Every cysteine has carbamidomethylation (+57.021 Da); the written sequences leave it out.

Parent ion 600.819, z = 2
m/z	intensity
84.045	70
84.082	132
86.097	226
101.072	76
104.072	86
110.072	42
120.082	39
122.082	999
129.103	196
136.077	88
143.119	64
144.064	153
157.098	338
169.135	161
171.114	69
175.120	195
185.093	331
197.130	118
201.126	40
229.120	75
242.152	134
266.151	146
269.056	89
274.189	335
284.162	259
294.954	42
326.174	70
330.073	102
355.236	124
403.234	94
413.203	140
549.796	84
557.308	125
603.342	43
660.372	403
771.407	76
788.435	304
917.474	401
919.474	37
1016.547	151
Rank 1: SPVEQGSIEVR, probability 99%
PTMs: none
Molecular formula: C50H85N15O19
Calculated monoisotopic mass: 1199.6146 Da
Bond coverage: 8 of 10
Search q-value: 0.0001
Observed mass: 1199.623 Da
Fragment annotation: 84.045 [imm E-18] | 86.097 [imm L/I] | 101.072 [imm Q] | 157.098 [a2] | 169.135 [internal PV-28] | 175.120 [y1] | 185.093 [b2] | 197.130 [internal PV] | 201.126 [internal SI] | 229.120 [internal VE] | 266.151 [b3-18] | 274.189 [y2] | 284.162 [b3] | 326.174 [internal PVE] | 403.234 [y3] | 413.203 [b4] | 557.308 [y10^2] | 660.372 [y6] | 771.407 [y7-17] | 788.435 [y7] | 917.474 [y8] | 1016.547 [y9]

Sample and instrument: The study covers Ixodes scapularis and Oryctolagus cuniculus. The study identifies proteins forming the inner core layer of Ixodes scapularis attachment cement, aiming to find targets whose disruption would prevent tick feeding. Cement was isolated by laser-capture microdissection from cryosections of rabbit skin biopsies at sites where adult female ticks had been attached for 6 h or 24 h, and proteins were identified by LC-MS/MS, with unfed tick mouthparts used for comparison. Laser-captured cement from skin cryosections extracted in urea buffer, reduced (TCEP), alkylated (iodoacetamide), trypsin-digested in solution; nanoflow reversed-phase C18 LC-MS/MS on Easy NanoLC II with Q Exactive, searched against tick and rabbit proteins. Experimental condition: extract: urea protein extract, trypsin digest. Digestion: trypsin. Spectra from Q Exactive HF.